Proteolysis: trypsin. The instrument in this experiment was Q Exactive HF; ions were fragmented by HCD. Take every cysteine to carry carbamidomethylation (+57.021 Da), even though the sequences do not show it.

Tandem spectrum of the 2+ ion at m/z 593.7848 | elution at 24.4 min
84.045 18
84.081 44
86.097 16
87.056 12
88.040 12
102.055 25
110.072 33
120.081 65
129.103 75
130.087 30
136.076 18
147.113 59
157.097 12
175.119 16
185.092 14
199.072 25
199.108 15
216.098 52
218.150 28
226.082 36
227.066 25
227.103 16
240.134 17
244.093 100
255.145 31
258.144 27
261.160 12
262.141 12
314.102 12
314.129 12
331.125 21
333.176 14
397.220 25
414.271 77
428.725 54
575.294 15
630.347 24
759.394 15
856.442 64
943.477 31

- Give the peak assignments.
  147.113 y1 +K
218.150 y2 +A
414.271 y4 +PV
630.347 y6 +SE
759.394 y7 +E
856.442 y8 +P
428.725 y8++
943.477 y9 +S
244.093 b2 +NE
331.125 b3 +S
129.103 y1-H2O
130.087 y1-NH3
226.082 b2-H2O
227.066 b2-NH3
314.102 b3-NH3
87.056 a1
216.098 a2
157.097 internal SP-CO
185.092 internal SP
199.108 internal PE-CO
227.103 internal PE
84.045 immonium E-H2O
84.081 immonium K-NH3
102.055 immonium E

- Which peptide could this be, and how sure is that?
  NESPESEPVAK
Certainty: near certain, 99%
Runners-up: nothing close